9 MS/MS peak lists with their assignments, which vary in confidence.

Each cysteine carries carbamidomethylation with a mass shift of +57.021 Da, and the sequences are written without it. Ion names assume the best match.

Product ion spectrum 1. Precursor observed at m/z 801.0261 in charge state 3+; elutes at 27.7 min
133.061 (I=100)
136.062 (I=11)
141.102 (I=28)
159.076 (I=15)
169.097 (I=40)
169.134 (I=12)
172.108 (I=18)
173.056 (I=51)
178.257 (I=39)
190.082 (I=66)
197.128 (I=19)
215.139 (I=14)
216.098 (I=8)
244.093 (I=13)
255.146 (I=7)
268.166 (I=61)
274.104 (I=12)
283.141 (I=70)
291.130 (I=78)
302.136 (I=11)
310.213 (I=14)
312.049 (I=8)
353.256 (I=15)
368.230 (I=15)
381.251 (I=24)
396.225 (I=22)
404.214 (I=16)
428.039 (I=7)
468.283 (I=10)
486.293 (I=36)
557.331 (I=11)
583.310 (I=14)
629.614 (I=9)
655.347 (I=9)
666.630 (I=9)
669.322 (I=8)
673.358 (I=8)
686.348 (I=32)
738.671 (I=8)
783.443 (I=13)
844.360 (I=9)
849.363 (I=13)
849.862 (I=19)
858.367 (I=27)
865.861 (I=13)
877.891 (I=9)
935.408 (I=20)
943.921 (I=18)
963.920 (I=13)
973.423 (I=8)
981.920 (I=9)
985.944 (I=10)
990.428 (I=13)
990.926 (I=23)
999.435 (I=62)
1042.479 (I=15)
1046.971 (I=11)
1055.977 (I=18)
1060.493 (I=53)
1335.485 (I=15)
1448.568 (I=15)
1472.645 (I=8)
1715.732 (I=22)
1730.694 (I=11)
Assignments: no ion series assigned
Likeliest peptide: not identified
Precursor neutral mass: 2400.056 Da

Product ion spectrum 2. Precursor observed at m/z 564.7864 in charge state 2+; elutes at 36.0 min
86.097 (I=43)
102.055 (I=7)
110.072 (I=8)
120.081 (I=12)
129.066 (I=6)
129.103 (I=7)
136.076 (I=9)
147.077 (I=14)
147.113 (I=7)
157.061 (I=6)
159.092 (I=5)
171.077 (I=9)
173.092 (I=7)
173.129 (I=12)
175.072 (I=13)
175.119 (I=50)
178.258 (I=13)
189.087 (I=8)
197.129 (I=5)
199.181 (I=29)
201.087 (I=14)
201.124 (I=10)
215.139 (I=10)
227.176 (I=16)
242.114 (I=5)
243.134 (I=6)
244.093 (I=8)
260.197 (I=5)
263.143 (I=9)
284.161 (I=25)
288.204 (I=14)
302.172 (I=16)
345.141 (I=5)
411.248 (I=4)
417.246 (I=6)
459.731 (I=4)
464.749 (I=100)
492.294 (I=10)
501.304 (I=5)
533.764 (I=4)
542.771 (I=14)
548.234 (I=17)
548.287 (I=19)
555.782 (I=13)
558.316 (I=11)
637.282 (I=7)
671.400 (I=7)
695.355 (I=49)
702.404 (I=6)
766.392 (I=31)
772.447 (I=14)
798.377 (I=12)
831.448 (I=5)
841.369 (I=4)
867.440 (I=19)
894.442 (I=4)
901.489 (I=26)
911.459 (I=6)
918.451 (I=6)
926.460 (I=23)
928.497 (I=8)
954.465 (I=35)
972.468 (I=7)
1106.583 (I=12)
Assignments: no ion series assigned
Likeliest peptide: unknown
Precursor neutral mass: 1127.558 Da

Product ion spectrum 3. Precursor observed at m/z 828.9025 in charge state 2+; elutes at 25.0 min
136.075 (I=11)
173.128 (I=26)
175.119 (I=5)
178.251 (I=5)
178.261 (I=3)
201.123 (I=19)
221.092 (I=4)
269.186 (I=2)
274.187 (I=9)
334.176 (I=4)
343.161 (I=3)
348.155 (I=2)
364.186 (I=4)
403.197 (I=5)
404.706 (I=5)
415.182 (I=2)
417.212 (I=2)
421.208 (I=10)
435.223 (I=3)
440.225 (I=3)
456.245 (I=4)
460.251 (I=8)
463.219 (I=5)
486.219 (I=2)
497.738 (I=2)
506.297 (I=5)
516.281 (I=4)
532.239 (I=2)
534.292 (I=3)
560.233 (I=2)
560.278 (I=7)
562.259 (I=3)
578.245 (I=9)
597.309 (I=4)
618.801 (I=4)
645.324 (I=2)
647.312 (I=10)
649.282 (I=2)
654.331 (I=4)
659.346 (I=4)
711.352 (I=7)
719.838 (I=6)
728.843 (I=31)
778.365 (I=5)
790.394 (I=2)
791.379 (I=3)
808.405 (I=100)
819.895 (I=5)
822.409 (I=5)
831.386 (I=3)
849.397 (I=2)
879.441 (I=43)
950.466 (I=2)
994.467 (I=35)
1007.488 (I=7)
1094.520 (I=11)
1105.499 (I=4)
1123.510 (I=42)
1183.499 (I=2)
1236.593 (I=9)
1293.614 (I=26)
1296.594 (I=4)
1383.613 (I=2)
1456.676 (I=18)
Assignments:
175.119,y1 +R
274.187,y2 +V
460.251,y4 +GE
597.309,y5 +H
654.331,y6 +G
711.352,y7 +G
808.405,y8 +P
404.706,y8^2+
879.441,y9 +A
440.225,y9^2+
994.467,y10 +D
497.738,y10^2+
1123.510,y11 +E
562.259,y11^2+
1236.593,y12 +L
618.801,y12^2+
1293.614,y13 +G
647.312,y13^2+
1456.676,y14 +Y
728.843,y14^2+
201.123,b2 +TV
364.186,b3 +Y
421.208,b4 +G
534.292,b5 +L
778.365,b7 +ED
849.397,b8 +A
1383.613,b14
790.394,y8-H2O
791.379,y8-NH3
1105.499,y11-H2O
719.838,y14-H2O^2+
403.197,b4-H2O
516.281,b5-H2O
645.324,b6-H2O
831.386,b8-H2O
173.128,a2
506.297,a5
819.895,precursor-H2O^2+
221.092,internal YG
334.176,internal YGL
415.182,internal GLED
463.219,internal YGLE
136.075,immonium Y
Likeliest peptide: TVYGLEDAPGGHGEVR
Estimated confidence: very high, 99%
Runners-up: none in contention
Error: +0.1 ppm | Precursor neutral mass: 1655.790 Da

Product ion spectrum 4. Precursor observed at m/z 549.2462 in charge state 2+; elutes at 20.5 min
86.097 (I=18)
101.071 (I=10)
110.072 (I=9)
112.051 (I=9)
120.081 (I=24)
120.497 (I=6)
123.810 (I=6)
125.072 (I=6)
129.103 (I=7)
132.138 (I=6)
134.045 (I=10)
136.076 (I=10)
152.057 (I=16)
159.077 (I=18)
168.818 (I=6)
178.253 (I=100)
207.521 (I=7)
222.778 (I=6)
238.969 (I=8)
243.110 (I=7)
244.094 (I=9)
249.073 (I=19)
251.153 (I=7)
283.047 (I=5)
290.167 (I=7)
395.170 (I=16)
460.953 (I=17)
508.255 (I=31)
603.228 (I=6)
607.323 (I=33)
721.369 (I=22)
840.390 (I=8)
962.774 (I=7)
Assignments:
134.045,y1 +D
249.073,y2 +D
840.390,y7
395.170,b4
508.255,b5 +L
607.323,b6 +V
721.369,b7 +N
159.077,a2
86.097,immonium L/I
101.071,immonium Q
110.072,immonium H
Likeliest peptide: DAAHLVNQDD
Estimated confidence: very high, 99%
Runners-up: none in contention
Error: -0.6 ppm | Precursor neutral mass: 1096.478 Da

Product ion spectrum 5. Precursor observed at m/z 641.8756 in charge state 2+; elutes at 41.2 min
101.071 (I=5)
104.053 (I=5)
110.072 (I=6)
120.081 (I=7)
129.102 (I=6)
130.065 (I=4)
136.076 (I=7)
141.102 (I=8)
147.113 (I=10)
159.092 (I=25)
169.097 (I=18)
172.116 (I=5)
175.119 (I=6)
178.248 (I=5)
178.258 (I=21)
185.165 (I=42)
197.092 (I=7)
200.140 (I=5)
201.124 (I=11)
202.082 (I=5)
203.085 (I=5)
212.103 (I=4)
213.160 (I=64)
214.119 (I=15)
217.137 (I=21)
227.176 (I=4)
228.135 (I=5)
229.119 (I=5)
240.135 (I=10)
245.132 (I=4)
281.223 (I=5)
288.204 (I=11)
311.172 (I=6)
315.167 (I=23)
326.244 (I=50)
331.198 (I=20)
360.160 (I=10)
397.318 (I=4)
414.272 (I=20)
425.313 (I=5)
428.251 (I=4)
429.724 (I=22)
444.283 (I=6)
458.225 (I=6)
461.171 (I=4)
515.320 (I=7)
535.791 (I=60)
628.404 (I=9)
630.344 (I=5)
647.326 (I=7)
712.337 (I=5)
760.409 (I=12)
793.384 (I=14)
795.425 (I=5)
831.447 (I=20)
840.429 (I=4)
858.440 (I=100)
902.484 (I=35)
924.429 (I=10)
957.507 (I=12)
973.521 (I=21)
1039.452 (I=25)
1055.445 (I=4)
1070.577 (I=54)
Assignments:
147.113,y1 +K
414.272,y4 +PGI
515.320,y5 +T
630.344,y6 +D
858.440,y8 +PM
429.724,y8^2+
957.507,y9 +V
213.160,b2 +VL
326.244,b3 +L
425.313,b4 +V
129.102,y1-H2O
840.429,y8-H2O
185.165,a2
397.318,a4
227.176,internal LL
104.053,immonium M
Likeliest peptide: VLLVPMDTPGIK
Estimated confidence: very high, 99%
Runners-up: none in contention
Error: +0.0 ppm | Precursor neutral mass: 1281.737 Da

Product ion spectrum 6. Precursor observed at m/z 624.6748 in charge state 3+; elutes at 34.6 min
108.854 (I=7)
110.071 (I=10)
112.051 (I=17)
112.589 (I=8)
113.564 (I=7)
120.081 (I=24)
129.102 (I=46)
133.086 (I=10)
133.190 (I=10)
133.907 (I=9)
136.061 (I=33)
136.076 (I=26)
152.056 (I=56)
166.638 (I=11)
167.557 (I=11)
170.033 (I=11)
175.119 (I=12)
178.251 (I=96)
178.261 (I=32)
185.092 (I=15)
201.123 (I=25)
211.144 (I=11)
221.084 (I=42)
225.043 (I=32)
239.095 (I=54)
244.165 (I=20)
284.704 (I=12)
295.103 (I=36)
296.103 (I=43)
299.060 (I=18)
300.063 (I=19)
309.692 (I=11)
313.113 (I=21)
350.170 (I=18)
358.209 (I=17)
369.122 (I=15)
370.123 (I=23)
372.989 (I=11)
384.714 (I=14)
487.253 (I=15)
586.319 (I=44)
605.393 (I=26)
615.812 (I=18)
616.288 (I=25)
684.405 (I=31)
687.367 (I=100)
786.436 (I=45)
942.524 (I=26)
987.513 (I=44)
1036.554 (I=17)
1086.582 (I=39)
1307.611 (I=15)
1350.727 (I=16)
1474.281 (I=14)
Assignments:
244.165,y2 +PK
358.209,y3 +N
487.253,y4 +E
586.319,y5 +V
687.367,y6 +T
786.436,y7 +V
942.524,y9 +GV
987.513,b9
1086.582,b10 +V
129.102,y1-H2O
384.714,y7-H2O^2+
120.081,immonium F
Likeliest peptide: FKPSEIEVGVVTVENPK
Estimated confidence: very high, 99%
Runners-up: none in contention
Error: -0.8 ppm | Precursor neutral mass: 1871.003 Da

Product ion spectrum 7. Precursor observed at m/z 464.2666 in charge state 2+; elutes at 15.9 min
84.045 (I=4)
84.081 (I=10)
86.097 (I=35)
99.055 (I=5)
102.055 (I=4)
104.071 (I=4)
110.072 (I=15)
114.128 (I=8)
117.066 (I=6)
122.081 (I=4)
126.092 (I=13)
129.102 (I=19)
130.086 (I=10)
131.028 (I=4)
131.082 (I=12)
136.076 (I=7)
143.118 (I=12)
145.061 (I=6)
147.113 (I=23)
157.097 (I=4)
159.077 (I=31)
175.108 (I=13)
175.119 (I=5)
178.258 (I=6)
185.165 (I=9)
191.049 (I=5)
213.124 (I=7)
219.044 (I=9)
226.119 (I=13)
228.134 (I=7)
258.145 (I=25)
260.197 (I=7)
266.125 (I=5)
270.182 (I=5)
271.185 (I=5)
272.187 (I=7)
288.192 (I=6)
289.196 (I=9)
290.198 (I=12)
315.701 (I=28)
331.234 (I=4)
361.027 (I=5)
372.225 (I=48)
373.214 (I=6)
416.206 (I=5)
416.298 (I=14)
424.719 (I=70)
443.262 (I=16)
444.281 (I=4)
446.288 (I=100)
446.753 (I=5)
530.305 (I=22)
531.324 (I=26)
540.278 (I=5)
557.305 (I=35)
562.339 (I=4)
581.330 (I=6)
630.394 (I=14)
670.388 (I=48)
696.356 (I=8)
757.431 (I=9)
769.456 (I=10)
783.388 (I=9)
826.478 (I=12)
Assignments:
147.113,y1 +K
372.225,y3 +PQ
443.262,y4 +A
557.305,y5 +N
670.388,y6 +I
769.456,y7 +V
826.478,y8 +G
159.077,b2 +TG
258.145,b3 +V
129.102,y1-H2O
130.086,y1-NH3
540.278,y5-NH3
131.082,a2
270.182,internal GVI
84.045,immonium Q-NH3
84.081,immonium K-NH3
86.097,immonium L/I
Likeliest peptide: TGVINAPQK
Estimated confidence: very high, 99%
Runners-up: none in contention
Error: +0.1 ppm | Precursor neutral mass: 926.519 Da

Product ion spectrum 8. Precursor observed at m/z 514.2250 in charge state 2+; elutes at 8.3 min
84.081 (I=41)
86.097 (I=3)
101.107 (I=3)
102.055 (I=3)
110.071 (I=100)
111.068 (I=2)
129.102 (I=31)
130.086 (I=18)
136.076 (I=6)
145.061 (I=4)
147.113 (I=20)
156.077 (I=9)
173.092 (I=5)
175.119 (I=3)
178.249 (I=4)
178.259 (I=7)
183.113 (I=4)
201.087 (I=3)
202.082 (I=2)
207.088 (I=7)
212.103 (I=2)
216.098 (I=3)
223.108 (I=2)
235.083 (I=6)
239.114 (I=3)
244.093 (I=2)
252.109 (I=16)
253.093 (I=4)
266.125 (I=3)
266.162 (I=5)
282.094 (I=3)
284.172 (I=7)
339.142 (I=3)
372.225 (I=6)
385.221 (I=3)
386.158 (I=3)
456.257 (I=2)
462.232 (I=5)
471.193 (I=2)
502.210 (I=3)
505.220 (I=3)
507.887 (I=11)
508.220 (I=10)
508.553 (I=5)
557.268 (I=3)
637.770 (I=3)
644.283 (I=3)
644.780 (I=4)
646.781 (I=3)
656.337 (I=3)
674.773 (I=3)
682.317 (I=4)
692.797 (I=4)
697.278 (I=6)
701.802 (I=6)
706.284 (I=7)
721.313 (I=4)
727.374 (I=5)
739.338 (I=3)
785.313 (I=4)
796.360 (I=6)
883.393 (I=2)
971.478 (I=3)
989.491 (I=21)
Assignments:
147.113,y1 +K
462.232,y6
682.317,y8 +GY
739.338,y9 +G
796.360,y10 +G
883.393,y11 +S
145.061,b2 +SG
129.102,y1-H2O
130.086,y1-NH3
223.108,y6-NH3^2+
505.220,precursor-H2O^2+
84.081,immonium K-NH3
101.107,immonium K
136.076,immonium Y
Likeliest peptide: SGSGGGYGGGSGK
Estimated confidence: very high, 99%
Runners-up: none in contention
Error: -1.2 ppm | Precursor neutral mass: 1026.435 Da

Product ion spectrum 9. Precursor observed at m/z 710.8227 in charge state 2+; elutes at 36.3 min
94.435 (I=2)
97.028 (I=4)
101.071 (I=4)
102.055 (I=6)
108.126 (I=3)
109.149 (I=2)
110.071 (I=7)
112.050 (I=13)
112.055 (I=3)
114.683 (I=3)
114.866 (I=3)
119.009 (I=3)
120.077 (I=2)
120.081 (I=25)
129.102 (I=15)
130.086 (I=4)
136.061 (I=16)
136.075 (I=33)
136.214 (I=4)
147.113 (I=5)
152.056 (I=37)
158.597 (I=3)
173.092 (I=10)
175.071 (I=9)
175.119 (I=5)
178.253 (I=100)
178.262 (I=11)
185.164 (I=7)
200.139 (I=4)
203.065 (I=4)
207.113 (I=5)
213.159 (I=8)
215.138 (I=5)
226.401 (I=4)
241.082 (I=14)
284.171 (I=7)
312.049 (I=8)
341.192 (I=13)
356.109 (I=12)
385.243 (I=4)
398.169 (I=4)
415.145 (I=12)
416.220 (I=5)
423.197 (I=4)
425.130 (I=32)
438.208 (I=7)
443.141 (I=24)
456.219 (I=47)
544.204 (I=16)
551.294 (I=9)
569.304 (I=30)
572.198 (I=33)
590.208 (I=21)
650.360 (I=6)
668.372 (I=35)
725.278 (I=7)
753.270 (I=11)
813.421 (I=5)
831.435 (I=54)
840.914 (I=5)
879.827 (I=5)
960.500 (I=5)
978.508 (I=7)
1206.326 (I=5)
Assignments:
147.113,y1 +K
284.171,y2 +H
341.192,y3 +G
438.208,y4 +N(-nh3)
551.294,y5 +I
650.360,y6 +V
813.421,y7 +Y
960.500,y8 +F
129.102,y1-H2O
130.086,y1-NH3
241.082,b2-H2O
356.109,b3-H2O
443.141,b4-H2O
590.208,b5-H2O
753.270,b6-H2O
102.055,a1
398.169,internal SFY
110.071,immonium H
120.081,immonium F
136.075,immonium Y
Likeliest peptide: EEDSFYVIN(-nh3)GHK
Estimated confidence: moderate, 75%
Runners-up: none in contention
Precursor neutral mass: 1419.631 Da

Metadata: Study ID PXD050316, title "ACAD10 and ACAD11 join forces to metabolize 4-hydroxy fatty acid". The analysed material came from Homo sapiens. Sample details: material: cell lysate affinity pull-down; extract: anti-HA pull-down. The digestion used trypsin. Note that the data were acquired on Orbitrap Fusion Lumos with HCD fragmentation.